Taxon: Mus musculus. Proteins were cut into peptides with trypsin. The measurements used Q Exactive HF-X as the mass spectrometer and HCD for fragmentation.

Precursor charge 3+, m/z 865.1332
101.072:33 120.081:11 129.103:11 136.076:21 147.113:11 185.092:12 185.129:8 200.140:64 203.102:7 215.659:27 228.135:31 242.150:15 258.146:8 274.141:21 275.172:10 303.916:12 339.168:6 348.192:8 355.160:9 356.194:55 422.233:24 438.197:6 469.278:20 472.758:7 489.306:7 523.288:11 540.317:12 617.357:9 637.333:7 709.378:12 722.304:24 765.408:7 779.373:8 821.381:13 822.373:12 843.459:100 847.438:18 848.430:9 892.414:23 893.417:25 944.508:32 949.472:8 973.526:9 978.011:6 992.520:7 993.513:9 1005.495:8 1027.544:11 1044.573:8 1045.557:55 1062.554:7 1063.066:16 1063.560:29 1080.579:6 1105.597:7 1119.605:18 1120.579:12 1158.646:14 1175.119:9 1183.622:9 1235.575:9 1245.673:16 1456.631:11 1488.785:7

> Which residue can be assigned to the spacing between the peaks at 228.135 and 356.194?
Observed difference: 128.059. Matching residue: glutamine (Q). Residue mass: 128.059.

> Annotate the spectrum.
101.072: immonium Q; 129.103: y1-H2O; 147.113: y1; 185.092: TT-H2O internal; 200.140: a2; 203.102: TT internal; 228.135: b2; 242.150: LQ internal; 258.146: y2-NH3; 274.141: SVS internal; 275.172: y2; 339.168: b3-NH3; 355.160: PEQ internal; 356.194: b3; 422.233: y7 2+; 469.278: b4; 472.758: y8 2+; 489.306: y4; 540.317: b5; 709.378: b14-H2O 2+; 843.459: y7; 944.508: y8; 978.011: y18 2+; 992.520: b9; 1027.544: y19 2+; 1045.557: y9; 1063.066: y20 2+; 1063.560: y20 2+ M+1; 1105.597: b10; 1119.605: y21 2+; 1158.646: y10; 1175.119: y22-NH3 2+; 1245.673: y11; 1488.785: y14

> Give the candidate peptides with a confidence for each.
NLQLAVTDHIGSVSITTPEQTIQK (0.99)
Probable co-eluting peptide: LAYFNDIAVGAVC(+57.02)C(+57.02)R (2+, m/z 864.91): 185.129: b2; 348.192: b3; 821.381: y7; 892.414: y8; 1005.495: y9